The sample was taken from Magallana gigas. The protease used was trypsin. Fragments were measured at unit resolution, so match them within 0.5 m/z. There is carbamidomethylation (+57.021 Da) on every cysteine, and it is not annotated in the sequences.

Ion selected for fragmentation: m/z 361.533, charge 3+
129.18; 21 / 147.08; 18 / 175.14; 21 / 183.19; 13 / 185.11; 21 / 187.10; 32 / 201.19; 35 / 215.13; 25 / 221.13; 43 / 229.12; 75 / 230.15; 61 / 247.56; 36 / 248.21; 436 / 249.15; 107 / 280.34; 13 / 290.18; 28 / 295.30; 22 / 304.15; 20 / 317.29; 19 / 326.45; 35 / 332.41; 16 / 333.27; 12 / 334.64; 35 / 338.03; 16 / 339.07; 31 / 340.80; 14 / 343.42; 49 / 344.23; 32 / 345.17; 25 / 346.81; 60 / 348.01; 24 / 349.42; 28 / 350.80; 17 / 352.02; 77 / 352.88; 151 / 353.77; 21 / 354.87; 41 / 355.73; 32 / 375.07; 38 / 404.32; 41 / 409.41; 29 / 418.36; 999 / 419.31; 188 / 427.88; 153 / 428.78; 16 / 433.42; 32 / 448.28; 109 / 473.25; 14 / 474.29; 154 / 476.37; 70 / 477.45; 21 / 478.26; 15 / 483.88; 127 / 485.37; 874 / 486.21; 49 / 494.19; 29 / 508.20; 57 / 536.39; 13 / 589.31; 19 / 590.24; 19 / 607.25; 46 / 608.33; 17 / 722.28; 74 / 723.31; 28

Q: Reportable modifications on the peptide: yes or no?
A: Nope.

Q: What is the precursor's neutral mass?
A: It comes to 1081.577 Da, via (m/z − 1.00728) × 3.

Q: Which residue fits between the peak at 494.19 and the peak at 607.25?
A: The interval measures 113.06 and matches leucine or isoleucine (L/I), residue mass 113.08.

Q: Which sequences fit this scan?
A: IDQHLIDTK (secure)

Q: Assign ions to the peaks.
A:
- 248.21: y2
- 427.88: y7^2+
- 485.37: y8^2+
- 229.12: b2
- 494.19: b4
- 607.25: b5
- 418.36: b7^2+
- 201.19: a2
- 608.33: b5 13C

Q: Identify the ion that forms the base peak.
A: The identity of the m/z 418.36 peak is b7^2+: the first 7 residues (IDQHLID), charge 2+.

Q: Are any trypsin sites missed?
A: None were missed.

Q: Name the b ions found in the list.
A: b2, b4, b5 and b7.